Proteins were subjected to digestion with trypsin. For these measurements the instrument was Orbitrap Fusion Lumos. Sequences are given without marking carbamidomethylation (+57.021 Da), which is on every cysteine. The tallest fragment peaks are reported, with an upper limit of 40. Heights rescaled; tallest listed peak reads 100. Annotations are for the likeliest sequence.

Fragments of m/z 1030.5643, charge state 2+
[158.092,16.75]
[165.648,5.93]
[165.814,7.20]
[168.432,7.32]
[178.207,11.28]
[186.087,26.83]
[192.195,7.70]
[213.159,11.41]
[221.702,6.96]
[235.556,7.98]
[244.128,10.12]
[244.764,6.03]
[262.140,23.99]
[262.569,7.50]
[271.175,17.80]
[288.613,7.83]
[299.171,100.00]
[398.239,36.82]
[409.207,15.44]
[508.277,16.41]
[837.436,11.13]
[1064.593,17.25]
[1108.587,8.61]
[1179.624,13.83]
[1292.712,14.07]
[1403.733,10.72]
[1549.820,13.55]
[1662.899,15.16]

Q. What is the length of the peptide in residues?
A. 18 residues long.

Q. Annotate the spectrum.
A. 262.140 [y2 +DK], 409.207 [y3 +F], 508.277 [y4 +V], 837.436 [y7 +DTI], 1064.593 [y9 +KV], 1179.624 [y10 +D], 1292.712 [y11 +L], 1549.820 [y13 +EQ], 1662.899 [y14 +I], 186.087 [b2 +NA], 299.171 [b3 +L], 398.239 [b4 +V], 244.128 [y2-H2O], 1403.733 [y12-NH3], 158.092 [a2], 271.175 [a3], 213.159 [internal LV]

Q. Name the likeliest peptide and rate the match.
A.
1. NALVIEQLDKVDTIVFDK: 0.99

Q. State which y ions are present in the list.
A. y2, y3, y4, y7, y9, y10, y11, y13 and y14.

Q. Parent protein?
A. Copper-exporting ATPase (Fjoh_2536, A5FGV9), residues 484 to 501.

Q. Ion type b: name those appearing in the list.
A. b2, b3 and b4.